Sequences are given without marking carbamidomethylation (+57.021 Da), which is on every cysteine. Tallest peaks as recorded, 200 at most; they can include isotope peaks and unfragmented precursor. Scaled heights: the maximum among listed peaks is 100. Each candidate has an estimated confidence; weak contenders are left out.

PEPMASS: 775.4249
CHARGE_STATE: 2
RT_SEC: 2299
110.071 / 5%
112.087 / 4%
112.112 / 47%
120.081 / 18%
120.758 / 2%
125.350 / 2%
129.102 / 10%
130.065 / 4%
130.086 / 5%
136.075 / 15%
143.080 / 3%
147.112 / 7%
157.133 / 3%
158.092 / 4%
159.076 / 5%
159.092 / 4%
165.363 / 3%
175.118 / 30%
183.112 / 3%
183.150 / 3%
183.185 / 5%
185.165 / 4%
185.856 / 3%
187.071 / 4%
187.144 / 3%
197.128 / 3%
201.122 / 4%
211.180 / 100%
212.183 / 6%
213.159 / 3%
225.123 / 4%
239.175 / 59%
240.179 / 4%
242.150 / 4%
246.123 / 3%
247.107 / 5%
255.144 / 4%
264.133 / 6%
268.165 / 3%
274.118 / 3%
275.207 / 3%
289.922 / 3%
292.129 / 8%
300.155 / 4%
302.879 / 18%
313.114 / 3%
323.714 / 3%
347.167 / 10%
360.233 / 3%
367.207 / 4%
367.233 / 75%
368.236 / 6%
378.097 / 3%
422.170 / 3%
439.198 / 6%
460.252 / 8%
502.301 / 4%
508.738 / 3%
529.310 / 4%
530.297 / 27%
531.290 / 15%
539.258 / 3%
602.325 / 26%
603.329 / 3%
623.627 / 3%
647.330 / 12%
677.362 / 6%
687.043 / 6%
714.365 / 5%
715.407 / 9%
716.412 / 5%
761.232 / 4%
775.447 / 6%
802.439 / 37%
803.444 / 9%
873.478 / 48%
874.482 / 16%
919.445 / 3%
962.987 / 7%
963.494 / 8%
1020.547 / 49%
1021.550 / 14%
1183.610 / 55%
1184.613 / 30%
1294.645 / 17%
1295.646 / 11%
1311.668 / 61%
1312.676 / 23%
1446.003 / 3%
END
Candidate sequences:
1. [Delta:H(2)C(2)]-VIQYFASIAAIGDR (85%)
PTMs: an acetaldehyde adduct on the N-terminus
Calculated monoisotopic mass: 1548.8300 Da
Intensity explained: 78%
Backbone bonds with an ion: 11 of 13
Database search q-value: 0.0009
Neutral mass: 1548.835 Da
Matched peaks:
imm R-NH3: 112.087
imm F: 120.081
imm Y: 136.075
internal AA: 143.080
y1-NH3: 158.092
internal AS: 159.076
y1: 175.118
internal SI-H2O: 183.112
internal SI: 201.122
a2: 211.180
a2 isotope: 212.183
b2: 239.175
b2 isotope: 240.179
internal IQ: 242.150
internal QY-CO: 264.133
internal QY: 292.129
y3: 347.167
b3: 367.233
b3 isotope: 368.236
internal QYF: 439.198
y4: 460.252
a4: 502.301
b4: 530.297
y5: 531.290
y6: 602.325
y6 isotope: 603.329
y12-H2O 2+: 647.330
b5: 677.362
y7: 715.407
y7 isotope: 716.412
y8: 802.439
y8 isotope: 803.444
y9: 873.478
y9 isotope: 874.482
y10: 1020.547
y10 isotope: 1021.550
y11: 1183.610
y11 isotope: 1184.613
y12-NH3: 1294.645
y12-NH3 isotope: 1295.646
y12: 1311.668
y12 isotope: 1312.676

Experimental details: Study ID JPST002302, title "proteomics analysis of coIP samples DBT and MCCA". Sample source (organism): Mus musculus. Experimental condition: treatment: anti-MCCA antibody pull-down. The sample was digested using trypsin. Mass spectrometer: Q Exactive. Fragmentation method: HCD.